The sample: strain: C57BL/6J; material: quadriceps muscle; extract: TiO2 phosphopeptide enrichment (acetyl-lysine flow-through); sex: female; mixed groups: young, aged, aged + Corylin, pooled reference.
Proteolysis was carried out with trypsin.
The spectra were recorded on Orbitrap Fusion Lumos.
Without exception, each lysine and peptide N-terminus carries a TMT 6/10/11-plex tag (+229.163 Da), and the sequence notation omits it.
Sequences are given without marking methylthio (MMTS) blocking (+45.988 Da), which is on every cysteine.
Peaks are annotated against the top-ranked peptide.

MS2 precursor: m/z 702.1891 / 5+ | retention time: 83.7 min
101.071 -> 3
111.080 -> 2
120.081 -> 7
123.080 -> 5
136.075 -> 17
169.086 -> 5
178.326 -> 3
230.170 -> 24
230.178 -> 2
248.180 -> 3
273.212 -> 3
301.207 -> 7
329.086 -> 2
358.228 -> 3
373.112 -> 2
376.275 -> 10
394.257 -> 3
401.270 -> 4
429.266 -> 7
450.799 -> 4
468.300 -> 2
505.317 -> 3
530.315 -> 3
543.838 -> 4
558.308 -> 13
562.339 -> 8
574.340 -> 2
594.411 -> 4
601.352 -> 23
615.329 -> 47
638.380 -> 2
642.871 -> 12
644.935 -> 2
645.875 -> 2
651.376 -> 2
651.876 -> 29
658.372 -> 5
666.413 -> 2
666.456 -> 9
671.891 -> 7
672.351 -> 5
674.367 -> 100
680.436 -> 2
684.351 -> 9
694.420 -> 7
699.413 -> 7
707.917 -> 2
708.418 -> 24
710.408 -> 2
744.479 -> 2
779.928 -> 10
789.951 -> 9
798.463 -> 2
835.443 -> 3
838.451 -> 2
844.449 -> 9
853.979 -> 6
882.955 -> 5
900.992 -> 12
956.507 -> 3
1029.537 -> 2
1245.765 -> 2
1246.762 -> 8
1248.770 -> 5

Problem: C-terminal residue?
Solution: Lysine, symbol K.

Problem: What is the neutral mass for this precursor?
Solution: The expression (m/z − 1.00728) × 5 evaluates to 3505.909 Da.

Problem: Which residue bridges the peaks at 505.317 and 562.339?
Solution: Difference 57.022, in line with glycine (G) (residue mass 57.021).

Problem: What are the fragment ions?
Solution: y1 376.275, y2 505.317, y3 562.339, y5 838.451, y7^2 671.891, y9^2 779.928, y10^2 844.449, y11^2 900.992, b1 301.207, b3^2 394.257, b4^2 450.799, b5^2 543.838, b6^2 601.352, b7^2 651.876, b8^2 708.418, b9^2 789.951, b10^2 853.979, y10-H2O^2 835.443, y12-NH3^2 956.507, b7-H2O^2 642.871, b8-H2O^2 699.413, a1 273.212, internal TDK 574.340, Imm-Q 101.071, Imm-F 120.081, Imm-Y 136.075, intact tag 230.170

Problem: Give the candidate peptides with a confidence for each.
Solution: AKELWDTLYQLETDKFEFGEK, probability 0.99